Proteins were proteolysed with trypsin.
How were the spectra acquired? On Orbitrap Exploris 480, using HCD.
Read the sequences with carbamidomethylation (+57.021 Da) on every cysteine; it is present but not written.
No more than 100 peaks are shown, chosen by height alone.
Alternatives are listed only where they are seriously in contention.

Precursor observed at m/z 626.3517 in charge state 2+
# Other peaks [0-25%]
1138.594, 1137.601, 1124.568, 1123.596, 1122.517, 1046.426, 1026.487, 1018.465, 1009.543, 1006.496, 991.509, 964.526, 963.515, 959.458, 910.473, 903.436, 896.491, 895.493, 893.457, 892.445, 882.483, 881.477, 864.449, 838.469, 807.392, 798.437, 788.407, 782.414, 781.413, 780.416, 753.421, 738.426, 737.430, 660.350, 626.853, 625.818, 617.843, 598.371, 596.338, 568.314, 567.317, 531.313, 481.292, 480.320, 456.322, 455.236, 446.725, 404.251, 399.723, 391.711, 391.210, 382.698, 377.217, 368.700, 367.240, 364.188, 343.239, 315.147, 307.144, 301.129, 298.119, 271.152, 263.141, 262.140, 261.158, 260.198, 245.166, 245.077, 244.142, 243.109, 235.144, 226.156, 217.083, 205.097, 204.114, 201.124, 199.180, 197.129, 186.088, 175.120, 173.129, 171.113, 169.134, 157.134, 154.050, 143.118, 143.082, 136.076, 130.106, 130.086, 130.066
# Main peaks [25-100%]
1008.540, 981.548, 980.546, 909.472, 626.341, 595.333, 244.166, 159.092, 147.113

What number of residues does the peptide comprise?
A total of 10 residues.

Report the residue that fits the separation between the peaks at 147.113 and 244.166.
The spacing of 97.053 matches proline (P), whose residue mass is 97.053.

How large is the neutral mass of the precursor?
Mass (neutral) 1250.689 Da, computed as (m/z − 1.00728) × 2.

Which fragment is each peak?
[(244.17, "y2"), (980.55, "a8"), (1008.54, "b8"), (909.47, "b7"), (595.33, "b5"), (147.11, "y1"), (981.55, "a8 iso1"), (159.09, "imm. W"), (781.41, "b6"), (1009.54, "b8 iso1"), (226.16, "y2-H2O"), (130.09, "y1-NH3"), (910.47, "b7 iso1"), (391.21, "b6(2+)"), (881.48, "a7"), (481.29, "b4"), (343.24, "y3"), (271.15, "b2"), (596.34, "b5 iso1"), (892.45, "b7-NH3"), (753.42, "a6"), (446.73, "b7-NH3(2+)"), (382.70, "b6-NH3(2+)"), (315.15, "internal WQ"), (991.51, "b8-NH3"), (782.41, "b6 iso1"), (882.48, "a7 iso1"), (197.13, "internal VP"), (617.84, "prec-NH3(2+)"), (455.24, "b7(2+)"), (301.13, "internal NW"), (169.13, "internal VP-CO"), (391.71, "b6(2+) iso1")]

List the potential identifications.
RNPLNWQVPK - 0.99
Another precursor seems to contribute: SM(+15.99)DDGAEGLWR [z=2] - y1 175.12, y5 660.35, y7 788.41, y8 903.44, y9 1018.47